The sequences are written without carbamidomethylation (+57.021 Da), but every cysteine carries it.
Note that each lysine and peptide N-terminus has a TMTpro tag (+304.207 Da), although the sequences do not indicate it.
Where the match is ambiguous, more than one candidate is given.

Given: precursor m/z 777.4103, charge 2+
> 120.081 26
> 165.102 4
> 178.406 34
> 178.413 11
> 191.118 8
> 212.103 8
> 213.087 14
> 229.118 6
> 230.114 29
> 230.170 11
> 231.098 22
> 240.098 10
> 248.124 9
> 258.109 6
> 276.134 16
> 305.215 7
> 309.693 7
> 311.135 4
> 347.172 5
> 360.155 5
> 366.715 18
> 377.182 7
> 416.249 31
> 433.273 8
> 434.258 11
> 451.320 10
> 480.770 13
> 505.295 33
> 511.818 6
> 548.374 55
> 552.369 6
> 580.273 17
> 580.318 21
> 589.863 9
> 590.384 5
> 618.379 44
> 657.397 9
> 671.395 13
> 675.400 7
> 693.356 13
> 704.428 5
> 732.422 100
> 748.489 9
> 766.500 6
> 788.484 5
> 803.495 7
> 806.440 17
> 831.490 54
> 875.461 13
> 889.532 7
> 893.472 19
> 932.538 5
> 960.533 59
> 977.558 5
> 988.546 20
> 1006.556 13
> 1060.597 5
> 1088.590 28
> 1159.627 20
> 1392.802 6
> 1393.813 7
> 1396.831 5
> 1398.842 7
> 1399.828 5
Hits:
* EAINVEQAFQT | 99%
Modifications: only the fixed ones
Chemical formula: C62[13C]7H109N15[15N]2O23
Error: +0.2 ppm
Matched intensity: 52%
Protein: Ras-related protein Rab-7a (RAB7A, P51149)
Taxon: Homo sapiens
Cleavage: one end was not made by the enzyme
Identified fragments:
* 120.081 = Imm-F
* 229.118 = internal VE
* 230.114 = y2-H2O
* 231.098 = y2-NH3
* 240.098 = internal EQ-H2O
* 248.124 = y2
* 258.109 = internal EQ
* 276.134 = internal FQ
* 305.215 = cleaved tag
* 347.172 = internal QAF
* 377.182 = y3-H2O
* 434.258 = b1
* 505.295 = b2
* 590.384 = a3
* 618.379 = b3
* 704.428 = a4
* 732.422 = b4
* 803.495 = a5
* 831.490 = b5
* 932.538 = a6
* 960.533 = b6
* 1060.597 = a7
* 1088.590 = b7
* 1159.627 = b8

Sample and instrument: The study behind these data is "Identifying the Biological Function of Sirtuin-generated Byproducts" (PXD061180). The sample was obtained from Homo sapiens. Experimental condition: strain: HCT116; material: cell lysate; extract: soluble fraction after 48-58 °C heat gradient; multiplexed treatments: water control, O-acetyl-ADP-ribose, ADP-ribose, nicotinamide, NAD, AMP (1 mM each). Digestion of the proteins employed trypsin. Instrument: Orbitrap Fusion Lumos, HCD.